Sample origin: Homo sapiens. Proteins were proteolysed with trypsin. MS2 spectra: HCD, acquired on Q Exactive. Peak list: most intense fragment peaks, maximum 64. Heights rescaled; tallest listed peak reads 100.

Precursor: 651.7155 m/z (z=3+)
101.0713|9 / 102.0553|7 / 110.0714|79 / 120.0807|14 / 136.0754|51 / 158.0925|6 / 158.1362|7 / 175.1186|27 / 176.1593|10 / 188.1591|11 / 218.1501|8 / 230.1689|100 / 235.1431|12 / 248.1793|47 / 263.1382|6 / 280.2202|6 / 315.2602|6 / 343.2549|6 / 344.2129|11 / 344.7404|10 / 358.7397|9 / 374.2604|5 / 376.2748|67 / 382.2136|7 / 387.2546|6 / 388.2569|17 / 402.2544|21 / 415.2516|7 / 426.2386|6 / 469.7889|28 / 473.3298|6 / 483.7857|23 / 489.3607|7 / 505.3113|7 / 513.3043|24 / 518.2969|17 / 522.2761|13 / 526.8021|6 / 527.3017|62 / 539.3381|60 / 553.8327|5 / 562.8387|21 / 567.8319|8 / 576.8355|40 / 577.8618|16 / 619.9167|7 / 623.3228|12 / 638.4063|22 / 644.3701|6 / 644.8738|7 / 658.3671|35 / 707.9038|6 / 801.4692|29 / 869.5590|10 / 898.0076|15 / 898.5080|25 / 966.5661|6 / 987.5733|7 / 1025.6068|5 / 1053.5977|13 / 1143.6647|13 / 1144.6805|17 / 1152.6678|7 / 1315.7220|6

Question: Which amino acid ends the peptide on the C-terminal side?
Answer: K, lysine.

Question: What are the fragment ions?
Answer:
230.1689: cleaved tag
376.2748: y1
527.3017: b5++
539.3381: y2
136.0754: immonium Y
576.8355: b6++
658.3671: b7++
801.4692: y4
483.7857: b4++
638.4063: y3
402.2544: b3++
518.2969: b5-H2O++
1053.5977: b5
235.1431: internal VY-CO
358.7397: b2++
567.8319: b6-H2O++
102.0553: immonium E
987.5733: y6
1152.6678: b6
1315.7220: b7
707.9038: b8++
263.1382: internal VY
966.5661: b4
1025.6068: a5

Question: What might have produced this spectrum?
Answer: (+229.16)-K(+229.16)ESYSVYVYK(+229.16) 0.99

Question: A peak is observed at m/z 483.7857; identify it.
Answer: The identity of the m/z 483.7857 peak is b4++: the first 4 residues (KESY), charge 2+.

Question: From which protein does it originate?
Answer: Histone H2B type 1-D (H2BC5, P58876), residues 35 to 44; number of other genes with the same peptide: 8.

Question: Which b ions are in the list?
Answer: b2, b3, b4, b5, b6, b7 and b8.